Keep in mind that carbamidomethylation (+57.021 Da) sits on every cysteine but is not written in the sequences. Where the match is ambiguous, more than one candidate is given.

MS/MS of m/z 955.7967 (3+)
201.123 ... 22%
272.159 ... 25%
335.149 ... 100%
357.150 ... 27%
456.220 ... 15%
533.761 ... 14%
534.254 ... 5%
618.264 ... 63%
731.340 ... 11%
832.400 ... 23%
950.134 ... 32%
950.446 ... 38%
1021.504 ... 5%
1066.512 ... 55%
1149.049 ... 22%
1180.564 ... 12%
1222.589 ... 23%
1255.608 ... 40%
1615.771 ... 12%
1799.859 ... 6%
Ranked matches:
1. NNQVIHASVTEFMTLNPHTIPADCR (confidence 90%)
Matched intensity: 73% | Backbone bonds with an ion: 9 of 24 | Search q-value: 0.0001 | Species: Pseudomonas putida | Order not shown by the fragments: N1-Q3, H6-L15, P17-H18, P21-D23, C24-R25
Peak identities:
201.123	internal-VT
335.149	y2
357.150	b3
456.220	b4
533.761	y9++
618.264	y5
731.340	y6
832.400	y7
950.134	precursor-NH3+++
1066.512	y9
1149.049	y20++
1180.564	y10
1799.859	b16

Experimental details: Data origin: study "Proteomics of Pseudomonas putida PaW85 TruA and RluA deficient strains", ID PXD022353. The sample derives from Pseudomonas putida KT2440. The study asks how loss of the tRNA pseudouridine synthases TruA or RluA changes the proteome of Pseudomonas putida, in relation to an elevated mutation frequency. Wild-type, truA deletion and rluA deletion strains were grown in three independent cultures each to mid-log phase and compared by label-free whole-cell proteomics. Recorded for this sample: strain: PaW85 (KT2440 isogenic); material: whole cells; genotype: truA deletion; medium: M9 glucose + casamino acids; time: mid-log phase. Digestion enzyme: trypsin. Mass spectrometer used: LTQ Orbitrap XL.